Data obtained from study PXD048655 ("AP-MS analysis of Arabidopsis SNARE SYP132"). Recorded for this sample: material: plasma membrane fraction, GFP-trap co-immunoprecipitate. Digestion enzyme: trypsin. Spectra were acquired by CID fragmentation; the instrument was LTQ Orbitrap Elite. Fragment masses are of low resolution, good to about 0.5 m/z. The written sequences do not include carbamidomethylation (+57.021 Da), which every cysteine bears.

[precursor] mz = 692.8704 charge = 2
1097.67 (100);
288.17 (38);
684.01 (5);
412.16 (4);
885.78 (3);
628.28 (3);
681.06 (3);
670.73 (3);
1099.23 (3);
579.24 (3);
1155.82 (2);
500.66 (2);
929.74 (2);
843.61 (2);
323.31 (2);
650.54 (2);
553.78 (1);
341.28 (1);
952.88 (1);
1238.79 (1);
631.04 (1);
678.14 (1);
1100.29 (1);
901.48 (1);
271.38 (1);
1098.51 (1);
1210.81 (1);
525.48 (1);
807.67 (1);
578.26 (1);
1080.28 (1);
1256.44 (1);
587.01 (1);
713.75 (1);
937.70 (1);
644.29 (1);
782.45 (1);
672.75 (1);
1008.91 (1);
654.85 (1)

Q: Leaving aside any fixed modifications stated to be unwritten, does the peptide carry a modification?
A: Yes, it bears cyclisation to pyroglutamate on the N-terminus.

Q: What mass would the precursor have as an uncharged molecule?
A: The expression (m/z − 1.00728) × 2 evaluates to 1383.726 Da.

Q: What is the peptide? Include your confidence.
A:
* [-17.0265]-QTQALFGRPDIR [99%]

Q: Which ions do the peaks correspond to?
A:
288.17  y2
500.66  y4
412.16  b4
885.78  b8
1097.67  b10
843.61  y7-NH3
1155.82  y10-NH3
684.01  precursor-H2O++
1098.51  b10 isotope

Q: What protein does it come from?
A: (thale cress) hypothetical protein (AT9943_LOCUS2717, A0A7G2E0N1), residues 343 to 354; it is shared, with other genes numbering 3.

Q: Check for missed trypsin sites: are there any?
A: Count: 0.